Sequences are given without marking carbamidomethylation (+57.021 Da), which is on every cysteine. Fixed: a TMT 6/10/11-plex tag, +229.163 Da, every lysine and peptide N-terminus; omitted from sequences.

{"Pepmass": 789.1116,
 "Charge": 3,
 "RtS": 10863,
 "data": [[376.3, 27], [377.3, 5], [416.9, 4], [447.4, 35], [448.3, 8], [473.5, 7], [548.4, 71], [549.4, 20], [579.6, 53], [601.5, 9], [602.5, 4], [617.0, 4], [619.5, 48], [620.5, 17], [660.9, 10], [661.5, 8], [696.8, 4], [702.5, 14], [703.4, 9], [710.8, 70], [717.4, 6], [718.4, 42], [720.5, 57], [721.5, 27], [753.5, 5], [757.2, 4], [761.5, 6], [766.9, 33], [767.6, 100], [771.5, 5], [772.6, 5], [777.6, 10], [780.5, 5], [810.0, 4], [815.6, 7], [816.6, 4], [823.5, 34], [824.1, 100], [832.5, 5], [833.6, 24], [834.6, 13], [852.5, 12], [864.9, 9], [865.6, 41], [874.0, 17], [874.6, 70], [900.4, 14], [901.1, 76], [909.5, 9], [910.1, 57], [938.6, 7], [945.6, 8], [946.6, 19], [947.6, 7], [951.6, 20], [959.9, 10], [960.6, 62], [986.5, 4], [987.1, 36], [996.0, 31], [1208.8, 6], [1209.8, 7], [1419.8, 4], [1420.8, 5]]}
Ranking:
- RDAMELPDYVLLTATAK, very strong, 99%
Molecular formula: C100[13C]8H179N23[15N]2O31S
Explained intensity: 56%
Backbone bonds with an ion: 11 of 16
Neutral mass: 2364.313 Da
Interpreted peaks: 767.6 y12++, 548.4 y3+, 710.8 b10++ or y11++, 720.5 y5+, 579.6 b8++, 619.5 y4+, 447.4 y2+, 823.5 b12++, 766.9 b11++, 996.0 b16++, 376.3 y1+, 721.5 y5+ isotope, 833.6 y6+, 549.4 y3+ isotope, 946.6 y7+, 874.0 b13++, 620.5 y4+ isotope, 900.4 b14-H2O++, 834.6 y6+ isotope, 959.9 b15++, 660.9 b9++, 864.9 b13-H2O++, 601.5 y4-H2O+, 909.5 b14++, 448.3 y2+ isotope, 945.6 b6+, 947.6 y7+ isotope, 815.6 y6-H2O+, 1208.8 y9+, 377.3 y1+ isotope, 1420.8 y11+, 832.5 b5+, 1419.8 b10+, 416.9 b5++, 986.5 b16-H2O++

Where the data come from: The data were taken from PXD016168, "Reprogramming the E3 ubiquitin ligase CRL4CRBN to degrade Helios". The sample derives from Homo sapiens. Experimental condition: run type: fraction series; strain: Jurkat; material: cells; health: T-cell acute lymphoblastic leukemia cell line; time: 4 hours; tmt channels: vehicle (DMSO) x3, ALV1 1 µM, ALV2 1 µM; fraction: 9. Protease for the digest: trypsin. Instrument and fragmentation method: Orbitrap Fusion Lumos, CID. Fragments were measured at unit resolution, so match them within 0.5 m/z.